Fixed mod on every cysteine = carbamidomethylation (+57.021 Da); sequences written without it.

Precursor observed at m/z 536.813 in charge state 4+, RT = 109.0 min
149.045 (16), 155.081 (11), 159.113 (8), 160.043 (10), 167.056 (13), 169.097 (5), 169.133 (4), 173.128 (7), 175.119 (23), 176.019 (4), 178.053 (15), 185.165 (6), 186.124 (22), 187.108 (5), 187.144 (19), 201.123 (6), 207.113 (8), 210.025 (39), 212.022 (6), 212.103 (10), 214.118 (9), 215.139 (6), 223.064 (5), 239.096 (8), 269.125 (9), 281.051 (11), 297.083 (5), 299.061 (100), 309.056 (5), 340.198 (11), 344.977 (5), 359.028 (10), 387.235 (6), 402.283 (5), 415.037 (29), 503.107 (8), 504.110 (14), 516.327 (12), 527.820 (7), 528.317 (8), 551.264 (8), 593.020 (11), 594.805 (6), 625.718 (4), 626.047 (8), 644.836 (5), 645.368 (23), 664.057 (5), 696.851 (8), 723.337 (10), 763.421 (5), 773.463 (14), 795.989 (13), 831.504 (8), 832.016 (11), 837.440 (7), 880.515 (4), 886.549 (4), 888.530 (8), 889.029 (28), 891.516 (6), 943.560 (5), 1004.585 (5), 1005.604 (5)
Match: GPNVN[+0.9840]AAVRPLPALKENVKR (0.90); GPN[+0.9840]VNAAVRPLPALKENVKR (0.05)
The fragments leave the site open.
Modifications: deamidation on N5
Formula: C94H162N30O27
Intensity explained: 28%
Bonds covered: 12 of 19
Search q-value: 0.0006
Ion assignments (first sequence): 155.081 (b2), 175.119 (y1), 269.125 (b3), 387.235 (y6++), 402.283 (y3), 516.327 (y4), 527.820 (y9++), 528.317 (y9++ iso1), 593.020 (y16+++), 626.047 (y17+++), 645.368 (y5), 664.057 (y18+++), 773.463 (y6), 795.989 (y14++), 831.504 (y15++), 880.515 (y16-NH3++), 886.549 (y7), 889.029 (y16++)

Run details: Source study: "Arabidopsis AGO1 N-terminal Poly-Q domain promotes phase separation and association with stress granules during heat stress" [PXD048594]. This one is from Arabidopsis thaliana. Sample details: material: seedlings, GFP immunoprecipitate. Protease for the digest: trypsin. Mass spectrometer: Q Exactive Plus.